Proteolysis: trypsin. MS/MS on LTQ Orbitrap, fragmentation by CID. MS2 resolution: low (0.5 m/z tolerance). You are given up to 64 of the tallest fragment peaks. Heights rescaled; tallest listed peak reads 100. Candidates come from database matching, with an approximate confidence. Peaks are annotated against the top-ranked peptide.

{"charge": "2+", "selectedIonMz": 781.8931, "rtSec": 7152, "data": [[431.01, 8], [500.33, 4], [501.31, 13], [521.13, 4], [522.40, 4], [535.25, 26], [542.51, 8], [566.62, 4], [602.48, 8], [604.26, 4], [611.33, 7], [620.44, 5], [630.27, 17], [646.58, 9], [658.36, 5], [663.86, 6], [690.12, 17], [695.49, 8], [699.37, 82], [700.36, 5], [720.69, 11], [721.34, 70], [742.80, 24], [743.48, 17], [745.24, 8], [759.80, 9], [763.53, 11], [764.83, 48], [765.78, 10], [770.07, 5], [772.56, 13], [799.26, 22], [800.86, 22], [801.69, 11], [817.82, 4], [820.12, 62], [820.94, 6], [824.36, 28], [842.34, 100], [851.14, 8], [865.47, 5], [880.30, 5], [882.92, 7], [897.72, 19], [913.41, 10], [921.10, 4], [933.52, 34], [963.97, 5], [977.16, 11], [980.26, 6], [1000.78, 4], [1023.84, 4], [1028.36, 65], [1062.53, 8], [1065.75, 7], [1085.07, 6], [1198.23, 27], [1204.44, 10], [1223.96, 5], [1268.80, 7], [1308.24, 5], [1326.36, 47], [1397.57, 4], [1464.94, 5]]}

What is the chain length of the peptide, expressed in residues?
Its length is 16 residues.

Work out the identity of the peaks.
501.31 -> b_6 | 535.25 -> y_5 | 630.27 -> b_7 | 721.34 -> y_7 | 743.48 -> b_8 | 820.12 -> y_8 | 820.94 -> y_8 iso1 | 824.36 -> b_9-H2O | 842.34 -> b_9 | 933.52 -> y_9 | 1028.36 -> b_11 | 1062.53 -> y_10 | 1204.44 -> y_12 | 1326.36 -> b_14 | 1397.57 -> b_15

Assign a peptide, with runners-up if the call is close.
TAADAAEIVGEGLQAF, 99%